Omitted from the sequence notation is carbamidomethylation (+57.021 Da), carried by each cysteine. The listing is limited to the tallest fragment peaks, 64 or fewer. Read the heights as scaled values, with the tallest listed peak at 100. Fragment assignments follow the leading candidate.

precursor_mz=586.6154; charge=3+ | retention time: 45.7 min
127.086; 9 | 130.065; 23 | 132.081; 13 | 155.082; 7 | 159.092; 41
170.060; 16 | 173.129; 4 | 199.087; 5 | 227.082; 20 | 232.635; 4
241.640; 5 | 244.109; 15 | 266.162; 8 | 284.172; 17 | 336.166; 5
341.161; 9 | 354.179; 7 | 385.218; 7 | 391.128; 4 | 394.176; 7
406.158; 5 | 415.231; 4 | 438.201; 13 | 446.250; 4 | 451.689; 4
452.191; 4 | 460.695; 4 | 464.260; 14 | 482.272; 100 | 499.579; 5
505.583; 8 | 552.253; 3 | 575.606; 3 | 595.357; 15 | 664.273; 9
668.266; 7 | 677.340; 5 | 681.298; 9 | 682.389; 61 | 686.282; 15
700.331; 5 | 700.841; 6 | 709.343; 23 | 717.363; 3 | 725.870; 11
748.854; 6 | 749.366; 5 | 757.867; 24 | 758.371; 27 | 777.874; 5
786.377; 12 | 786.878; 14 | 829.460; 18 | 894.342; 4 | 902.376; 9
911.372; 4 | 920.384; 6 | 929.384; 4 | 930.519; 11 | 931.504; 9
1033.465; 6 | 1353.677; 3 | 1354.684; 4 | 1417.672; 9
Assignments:
| m/z | ion |
|---|---|
| 284.172 | y2+ |
| 385.218 | y3+ |
| 482.272 | y4+ |
| 241.640 | y4++ |
| 595.357 | y5+ |
| 682.389 | y6+ |
| 829.460 | y7+ |
| 415.231 | y7++ |
| 930.519 | y8+ |
| 1417.672 | y13+ |
| 709.343 | y13++ |
| 757.867 | y14++ |
| 505.583 | y14+++ |
| 786.377 | y15++ |
| 244.109 | b2+ |
| 341.161 | b3+ |
| 552.253 | b6+ |
| 681.298 | b7+ |
| 929.384 | b9+ |
| 266.162 | y2-H2O+ |
| 464.260 | y4-H2O+ |
| 232.635 | y4-H2O++ |
| 1353.677 | y13-CH4SO+ |
| 677.340 | y13-CH4SO++ |
| 700.331 | y13-H2O++ |
| 700.841 | y13-NH3++ |
| 725.870 | y14-CH4SO++ |
| 748.854 | y14-H2O++ |
| 749.366 | y14-NH3++ |
| 777.874 | y15-NH3++ |
| 911.372 | b9-H2O+ |
| 127.086 | int GP-CO |
| 155.082 | int GP |
| 336.166 | int PTH |
| 391.128 | int GGEM[Oxidation] |
| 438.201 | int PPGGE |
| 159.092 | imm W |
| 758.371 | y14++ isotope |
| 786.878 | y15++ isotope |
| 1354.684 | y13-CH4SO+ isotope |
Match: WGPPGGEM[Oxidation]TFSIPTHK
Confidence: 0.98
Next best: none close
Modifications: oxidation on M8
Calculated mass: 1756.8243 Da
Matched intensity: 74%
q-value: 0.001
Protein's organism: Homo sapiens
Peptide ends: one end was not made by the enzyme

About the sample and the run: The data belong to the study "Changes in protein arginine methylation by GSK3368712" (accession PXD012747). Sample species: Homo sapiens. Protease for the digest: trypsin. Peptides were fragmented with HCD.